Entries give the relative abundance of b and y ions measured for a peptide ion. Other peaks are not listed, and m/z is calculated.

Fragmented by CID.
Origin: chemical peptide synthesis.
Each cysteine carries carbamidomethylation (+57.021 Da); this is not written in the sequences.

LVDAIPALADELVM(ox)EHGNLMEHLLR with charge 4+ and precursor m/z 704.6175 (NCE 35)
peak 768.721 I=100 [y20+++] / peak 1152.577 I=13 [y20++] / peak 806.415 I=8 [y21+++] / peak 512.308 I=6 [b5]
peak 830.094 I=3 [y22+++] / peak 399.224 I=3 [b4] / peak 1011.990 I=2 [y17++] / peak 513.282 I=2 [y8++]
peak 901.460 I=1 [y24+++] / peak 976.472 I=1 [y16++] / peak 328.187 I=1 [b3] / peak 213.160 I=1 [b2]
peak 1068.532 I=1 [y18++] / peak 674.996 I=1 [y17+++] / peak 798.429 I=1 [y6] / peak 736.370 I=1 [y19+++]
peak 748.361 I=1 [y12++] / peak 918.958 I=1 [y15++] / peak 797.895 I=1 [y13++] / peak 651.317 I=1 [y16+++]
peak 854.437 I=1 [y14++] / peak 1104.051 I=1 [y19++] / peak 667.389 I=1 [y5] / peak 610.322 I=1 [y10++]
peak 1009.517 I=1 [b19++] / peak 712.691 I=1 [y18+++] / peak 793.482 I=1 [b8] / peak 569.961 I=1 [y14+++]
peak 609.361 I=1 [b6] / peak 895.953 I=1 [b17++] / peak 538.346 I=1 [y4] / peak 541.792 I=1 [y9++]
peak 864.519 I=1 [b9] / peak 952.975 I=1 [b18++] / peak 1244.638 I=1 [y22++] / peak 911.513 I=1 [y7]
peak 407.217 I=1 [y10+++] / peak 805.728 I=1 [b22+++] / peak 450.231 I=1 [y11+++] / peak 401.287 I=1 [y3]
peak 612.975 I=1 [y15+++] / peak 456.260 I=1 [y7++] / peak 979.546 I=1 [b10] / peak 269.677 I=1 [y4++]
peak 1108.589 I=1 [b11] / peak 361.531 I=1 [y9+++] / peak 288.203 I=1 [y2] / peak 1082.578 I=1 [y9]
peak 1321.172 I=1 [b24++] / peak 223.134 I=1 [y5+++] / peak 1139.558 I=1 [b21++] / peak 1025.556 I=1 [y8]
peak 1221.672 I=1 [b12] / peak 1351.686 I=1 [y24++] / peak 1348.679 I=1 [y11] / peak 1209.119 I=1 [y21++]

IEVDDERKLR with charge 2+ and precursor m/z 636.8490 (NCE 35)
peak 515.786 I=100 [y8++] / peak 351.224 I=64 [y5++] / peak 408.738 I=59 [y6++] / peak 572.256 I=23 [b5]
peak 572.399 I=23 [y4] / peak 701.299 I=20 [b6] / peak 701.442 I=20 [y5] / peak 342.202 I=20 [b3]
peak 416.298 I=14 [y3] / peak 1098.579 I=11 [b9] / peak 243.134 I=10 [b2] / peak 580.307 I=8 [y9++]
peak 857.400 I=7 [b7] / peak 466.251 I=6 [y7++] / peak 985.495 I=5 [b8] / peak 288.203 I=5 [y2]
peak 816.469 I=4 [y6] / peak 457.229 I=4 [b4] / peak 549.793 I=4 [b9++] / peak 931.496 I=2 [y7]
peak 1030.564 I=2 [y8] / peak 493.251 I=1 [b8++] / peak 1159.607 I=1 [y9] / peak 429.204 I=1 [b7++]

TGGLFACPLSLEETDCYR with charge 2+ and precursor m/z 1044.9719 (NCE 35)
peak 1382.626 I=100 [y11] / peak 1542.656 I=46 [y12] / peak 1172.489 I=35 [y9] / peak 1613.693 I=28 [y13]
peak 972.373 I=28 [y7] / peak 1085.457 I=20 [y8] / peak 917.455 I=17 [b9] / peak 843.330 I=15 [y6]
peak 707.318 I=13 [b7] / peak 714.288 I=10 [y5] / peak 547.287 I=10 [b6] / peak 613.240 I=8 [y4]
peak 1246.614 I=8 [b12] / peak 476.250 I=7 [b5] / peak 1375.656 I=7 [b13] / peak 498.213 I=6 [y3]
peak 1117.571 I=6 [b11] / peak 1760.762 I=4 [y14] / peak 965.937 I=3 [y16++] / peak 1476.704 I=3 [b14]
peak 1914.825 I=3 [b17] / peak 807.350 I=2 [y13++] / peak 804.371 I=2 [b8] / peak 1285.573 I=2 [y10]
peak 1751.761 I=1 [b16] / peak 329.182 I=1 [b4] / peak 338.182 I=1 [y2]

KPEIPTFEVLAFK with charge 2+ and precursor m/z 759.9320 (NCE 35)
peak 1051.582 I=100 [y9] / peak 695.884 I=28 [y12++] / peak 468.282 I=25 [b4] / peak 1164.666 I=19 [y10]
peak 1293.709 I=18 [y11] / peak 1390.762 I=15 [y12] / peak 1225.683 I=12 [b11] / peak 1154.646 I=7 [b10]
peak 577.371 I=6 [y5] / peak 1372.751 I=6 [b12] / peak 294.181 I=6 [y2] / peak 226.155 I=5 [b2]
peak 1041.562 I=5 [b9] / peak 478.302 I=5 [y4] / peak 942.493 I=5 [b8] / peak 365.218 I=4 [y3]
peak 613.345 I=4 [b11++] / peak 706.413 I=4 [y6] / peak 582.837 I=4 [y10++] / peak 954.529 I=3 [y8]
peak 526.295 I=3 [y9++] / peak 521.284 I=3 [b9++] / peak 853.482 I=2 [y7] / peak 355.198 I=2 [b3]
peak 647.358 I=2 [y11++] / peak 666.382 I=1 [b6] / peak 813.451 I=1 [b7] / peak 471.750 I=1 [b8++]
peak 565.334 I=1 [b5] / peak 353.710 I=1 [y6++] / peak 407.229 I=1 [b7++] / peak 427.245 I=1 [y7++]
peak 333.695 I=1 [b6++]

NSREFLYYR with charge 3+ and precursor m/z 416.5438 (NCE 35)
peak 501.246 I=100 [y3] / peak 374.193 I=39 [b6++] / peak 338.182 I=27 [y2] / peak 251.126 I=24 [y3++]
peak 307.668 I=13 [y4++] / peak 614.330 I=12 [y4] / peak 567.291 I=12 [y8++] / peak 523.775 I=12 [y7++]
peak 634.294 I=12 [b5] / peak 317.651 I=9 [b5++] / peak 455.725 I=9 [b7++] / peak 747.378 I=8 [b6]
peak 381.203 I=4 [y5++] / peak 487.226 I=3 [b4] / peak 175.119 I=3 [y1] / peak 244.117 I=2 [b4++]
peak 358.183 I=1 [b3] / peak 202.082 I=1 [b2] / peak 537.256 I=1 [b8++] / peak 761.398 I=1 [y5]
peak 169.595 I=1 [y2++] / peak 179.595 I=1 [b3++] / peak 910.442 I=1 [b7] / peak 890.441 I=1 [y6]

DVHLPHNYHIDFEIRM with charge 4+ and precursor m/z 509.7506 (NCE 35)
peak 447.883 I=100 [b11+++] / peak 695.354 I=43 [y5] / peak 786.375 I=41 [y12++] / peak 557.265 I=37 [b9++]
peak 419.243 I=32 [y3] / peak 810.381 I=32 [y6] / peak 548.286 I=24 [y4] / peak 562.280 I=23 [y13+++]
peak 562.298 I=23 [b5] / peak 669.319 I=22 [y10++] / peak 671.320 I=19 [b11++] / peak 539.920 I=16 [b13+++]
peak 524.586 I=14 [y12+++] / peak 409.540 I=12 [b10+++] / peak 530.766 I=11 [y8++] / peak 492.235 I=10 [y11+++]
peak 496.905 I=10 [b12+++] / peak 462.236 I=9 [y7++] / peak 352.162 I=9 [b3] / peak 465.246 I=9 [b4]
peak 350.182 I=7 [b6++] / peak 348.181 I=7 [y5++] / peak 612.298 I=6 [y9++] / peak 613.807 I=5 [b10++]
peak 215.103 I=5 [b2] / peak 371.846 I=5 [b9+++] / peak 306.159 I=4 [y2] / peak 407.204 I=4 [b7++]
peak 923.466 I=4 [y7] / peak 976.464 I=4 [b8] / peak 809.376 I=3 [b13++] / peak 744.855 I=3 [b12++]
peak 488.735 I=3 [b8++] / peak 842.917 I=2 [y13++] / peak 629.648 I=2 [b15+++] / peak 737.848 I=2 [y11++]
peak 699.357 I=2 [b6] / peak 813.400 I=1 [b7] / peak 640.989 I=1 [y15+++] / peak 408.534 I=1 [y9+++]
peak 1060.524 I=1 [y8] / peak 150.058 I=1 [y1] / peak 405.694 I=1 [y6++] / peak 577.614 I=1 [b14+++]
peak 354.180 I=1 [y8+++] / peak 1337.631 I=1 [y10] / peak 865.918 I=1 [b14++] / peak 1223.588 I=1 [y9]
peak 210.125 I=1 [y3++] / peak 233.126 I=1 [b4++] / peak 326.159 I=1 [b8+++] / peak 1113.522 I=1 [b9]
peak 271.805 I=1 [b7+++]

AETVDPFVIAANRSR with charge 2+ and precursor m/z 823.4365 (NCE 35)
peak 565.825 I=100 [y10++] / peak 723.397 I=7 [y13++] / peak 787.453 I=2 [y7] / peak 674.369 I=1 [y6]
peak 1228.621 I=1 [b12] / peak 1130.643 I=1 [y10] / peak 623.339 I=1 [y11++] / peak 1114.578 I=1 [b11]
peak 603.332 I=1 [y5] / peak 886.522 I=1 [y8] / peak 443.764 I=1 [y8++] / peak 517.299 I=1 [y9++]
peak 672.873 I=1 [y12++] / peak 1471.754 I=1 [b14] / peak 262.151 I=1 [y2] / peak 859.420 I=1 [b8]
peak 532.295 I=1 [y4] / peak 1384.722 I=1 [b13] / peak 1033.590 I=1 [y9] / peak 760.351 I=1 [b7]
peak 394.230 I=1 [y7++] / peak 516.230 I=1 [b5] / peak 1245.670 I=1 [y11] / peak 972.504 I=1 [b9]
peak 401.203 I=1 [b4] / peak 418.252 I=1 [y3] / peak 302.135 I=1 [b3] / peak 613.283 I=1 [b6]
peak 1043.541 I=1 [b10] / peak 736.381 I=1 [b14++] / peak 1344.738 I=1 [y12] / peak 1445.786 I=1 [y13]

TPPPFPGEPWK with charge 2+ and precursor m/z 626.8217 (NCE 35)
peak 527.771 I=100 [y9++] / peak 1054.536 I=25 [y9] / peak 576.298 I=15 [y10++] / peak 957.483 I=6 [y8]
peak 430.245 I=4 [y3] / peak 713.362 I=3 [y6] / peak 823.398 I=2 [b8] / peak 199.108 I=2 [b2]
peak 540.282 I=1 [b5] / peak 296.160 I=1 [b3] / peak 479.245 I=1 [y8++] / peak 1106.531 I=1 [b10]
peak 694.356 I=1 [b7] / peak 860.430 I=1 [y7] / peak 616.309 I=1 [y5] / peak 559.287 I=1 [y4]
peak 357.184 I=1 [y6++] / peak 333.192 I=1 [y2] / peak 637.334 I=1 [b6] / peak 393.213 I=1 [b4]
peak 920.451 I=1 [b9] / peak 1151.588 I=1 [y10]

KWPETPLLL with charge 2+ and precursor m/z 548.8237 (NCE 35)
peak 483.276 I=100 [b8++] / peak 852.461 I=17 [b7] / peak 426.734 I=14 [b7++] / peak 782.466 I=11 [y7]
peak 455.323 I=11 [y4] / peak 965.545 I=11 [b8] / peak 642.325 I=9 [b5] / peak 739.377 I=8 [b6]
peak 315.182 I=6 [b2] / peak 370.192 I=6 [b6++] / peak 245.186 I=5 [y2] / peak 556.370 I=2 [y5]
peak 412.234 I=1 [b3] / peak 541.277 I=1 [b4] / peak 685.413 I=1 [y6] / peak 321.666 I=1 [b5++]
peak 968.545 I=1 [y8] / peak 271.142 I=1 [b4++] / peak 358.270 I=1 [y3]

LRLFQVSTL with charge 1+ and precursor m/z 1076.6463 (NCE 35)
peak 963.562 I=100 [y8] / peak 945.552 I=13 [b8] / peak 658.404 I=7 [b5] / peak 757.472 I=4 [b6]
peak 530.345 I=4 [b4] / peak 844.504 I=4 [b7] / peak 383.277 I=2 [b3] / peak 547.309 I=2 [y5]
peak 694.377 I=1 [y6] / peak 807.461 I=1 [y7] / peak 419.250 I=1 [y4] / peak 320.182 I=1 [y3]